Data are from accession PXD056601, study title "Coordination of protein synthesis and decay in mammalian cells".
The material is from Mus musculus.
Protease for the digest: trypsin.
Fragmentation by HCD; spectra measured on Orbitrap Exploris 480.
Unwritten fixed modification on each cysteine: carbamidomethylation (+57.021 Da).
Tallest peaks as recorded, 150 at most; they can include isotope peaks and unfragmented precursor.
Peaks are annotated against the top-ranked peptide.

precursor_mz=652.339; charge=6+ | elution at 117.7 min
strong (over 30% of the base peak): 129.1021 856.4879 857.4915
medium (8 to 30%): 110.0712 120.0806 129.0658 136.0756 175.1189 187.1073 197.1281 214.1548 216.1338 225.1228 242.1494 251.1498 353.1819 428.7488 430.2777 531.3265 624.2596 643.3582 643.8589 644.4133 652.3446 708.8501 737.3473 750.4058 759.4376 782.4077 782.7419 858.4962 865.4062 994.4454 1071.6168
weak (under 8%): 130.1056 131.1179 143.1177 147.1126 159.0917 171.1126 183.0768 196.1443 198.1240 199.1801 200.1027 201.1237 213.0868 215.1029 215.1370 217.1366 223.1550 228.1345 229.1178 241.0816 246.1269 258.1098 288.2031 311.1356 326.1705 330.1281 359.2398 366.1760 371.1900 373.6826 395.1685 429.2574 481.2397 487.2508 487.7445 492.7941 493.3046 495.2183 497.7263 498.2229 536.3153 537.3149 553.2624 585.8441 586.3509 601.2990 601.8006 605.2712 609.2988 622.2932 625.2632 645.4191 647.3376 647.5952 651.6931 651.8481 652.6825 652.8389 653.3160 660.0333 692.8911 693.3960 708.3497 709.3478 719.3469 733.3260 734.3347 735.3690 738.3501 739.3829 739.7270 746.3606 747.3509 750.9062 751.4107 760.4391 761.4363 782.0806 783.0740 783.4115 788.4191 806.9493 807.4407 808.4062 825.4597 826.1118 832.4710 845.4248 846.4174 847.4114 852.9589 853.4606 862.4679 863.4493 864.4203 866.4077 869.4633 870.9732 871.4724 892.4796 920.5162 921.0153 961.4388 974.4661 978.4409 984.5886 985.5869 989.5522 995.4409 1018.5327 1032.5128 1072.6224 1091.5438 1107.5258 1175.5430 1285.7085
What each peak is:
175.1189 → y1 +R
288.2031 → y2 +L
359.2398 → y3 +A
430.2777 → y4 +A
531.3265 → y5 +T
644.4133 → y6 +L
759.4376 → y7 +D
856.4879 → y8 +P
428.7488 → y8++
984.5886 → y9 +K
492.7941 → y9++
1071.6168 → y10 +S
536.3153 → y10++
585.8441 → y11++ +V
1285.7085 → y12 +D
643.3582 → y12++
692.8911 → y13++ +V
750.4058 → y14++ +D
806.9493 → y15++ +I
870.9732 → y16++ +Q
920.5162 → y17++ +V
251.1498 → b2 +LH
366.1760 → b3 +D
495.2183 → b4 +E
624.2596 → b5 +E
737.3473 → b6 +I
865.4062 → b7 +Q
994.4454 → b8 +E
497.7263 → b8++
1107.5258 → b9 +L
862.4679 → y16-NH3++
609.2988 → b10-H2O++
708.8501 → b12-H2O++
223.1550 → a2
709.3478 → a6
187.1073 → internal VS
197.1281 → internal LT-H2O
198.1240 → internal SK-H2O
200.1027 → internal QA
201.1237 → internal ID-CO
213.0868 → internal PD
214.1548 → internal IQ-CO
215.1029 → internal DV
215.1370 → internal LT
216.1338 → internal SK
228.1345 → internal VQ
229.1178 → internal ID
242.1494 → internal IQ
258.1098 → internal QE
326.1705 → internal PDL
330.1281 → internal DVD
353.1819 → internal EIQ-H2O
371.1900 → internal EIQ
395.1685 → internal EQH
110.0712 → imm H
217.1366 → internal SK M+1
586.3509 → y11++ M+1
625.2632 → b5 M+1
643.8589 → y12++ M+1
645.4191 → y6 M+1
693.3960 → y13++ M+1
738.3501 → b6 M+1
750.9062 → y14++ M+1
751.4107 → y14++ M+2
760.4391 → y7 M+1
857.4915 → y8 M+1
858.4962 → y8 M+2
866.4077 → b7 M+1
871.4724 → y16++ M+1
921.0153 → y17++ M+1
985.5869 → y9 M+1
995.4409 → b8 M+1
1072.6224 → y10 M+1
Interpretation: LHDEEIQELQAQIQEQHVQIDVDVSKPDLTAALR (prob. 99%)
Mods: none
Elemental formula: C168H274N48O59
Calculated mass: 3907.9916 Da
Protein match: Vimentin (Vim, P20152)
Location: 237-270